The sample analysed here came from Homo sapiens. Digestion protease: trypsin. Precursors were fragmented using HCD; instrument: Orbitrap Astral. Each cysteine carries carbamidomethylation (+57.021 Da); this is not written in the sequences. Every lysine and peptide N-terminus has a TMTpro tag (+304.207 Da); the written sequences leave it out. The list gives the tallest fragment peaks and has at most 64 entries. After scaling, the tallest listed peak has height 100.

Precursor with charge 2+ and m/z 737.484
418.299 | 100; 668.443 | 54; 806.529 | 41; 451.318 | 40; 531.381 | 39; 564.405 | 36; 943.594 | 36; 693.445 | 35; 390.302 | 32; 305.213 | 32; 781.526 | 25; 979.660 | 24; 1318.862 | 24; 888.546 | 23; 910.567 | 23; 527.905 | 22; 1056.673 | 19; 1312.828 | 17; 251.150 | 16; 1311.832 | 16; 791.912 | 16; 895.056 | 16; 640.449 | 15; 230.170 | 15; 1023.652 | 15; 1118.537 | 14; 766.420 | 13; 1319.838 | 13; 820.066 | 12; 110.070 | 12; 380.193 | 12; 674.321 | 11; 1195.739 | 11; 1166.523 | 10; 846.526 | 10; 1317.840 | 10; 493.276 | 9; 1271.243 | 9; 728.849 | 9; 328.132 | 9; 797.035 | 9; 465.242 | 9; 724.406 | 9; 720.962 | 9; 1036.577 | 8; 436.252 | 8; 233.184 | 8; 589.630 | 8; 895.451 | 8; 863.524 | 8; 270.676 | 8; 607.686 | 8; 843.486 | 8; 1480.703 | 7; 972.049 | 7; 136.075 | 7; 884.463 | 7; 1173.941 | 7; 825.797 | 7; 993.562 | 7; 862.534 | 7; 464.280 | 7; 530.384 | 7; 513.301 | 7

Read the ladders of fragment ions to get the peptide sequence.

Converting the precursor at m/z 737.484 (2+) to neutral mass gives 1472.953 Da.

Take water plus a proton (19.018) as the start and read the y series from the C-terminus:
y1 451.318: +432.300 = K(+304.21)
y2 564.405: +113.087 = L/I
y3 693.445: +129.040 = E
y4 806.529: +113.084 = L/I
y5 943.594: +137.065 = H
y6 1056.673: +113.079 = L/I
MH+ exceeds the last y ion by 417.29, corresponding to L/I with the terminal +304.21

b series read N-terminus first; origin at a proton (1.007):
b1 418.299: +417.292 = L/I with the terminal +304.21
b2 531.381: +113.082 = L/I
b3 668.443: +137.062 = H
b4 781.526: +113.083 = L/I
b5 910.567: +129.041 = E
b6 1023.652: +113.085 = L/I
Step from the last b ion to MH+ less water: 432.30 = K(+304.21)

The matched peptide reads LIHLEIK and has a calculated mass of 1472.958 Da. The steps do not tell L from I, so the letters chosen there are not shown by the ladders.

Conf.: confident, 98%
Ions assigned:
ion	m/z
b1	418.299
b3	668.443
y4	806.529
y1	451.318
b2	531.381
y2	564.405
y5	943.594
y3	693.445
a1	390.302
tag ion	305.213
b4	781.526
b5	910.567
y6	1056.673
internal IH	251.150
a3	640.449
b6	1023.652
H immonium	110.070
internal HLE	380.193
internal IHLE	493.276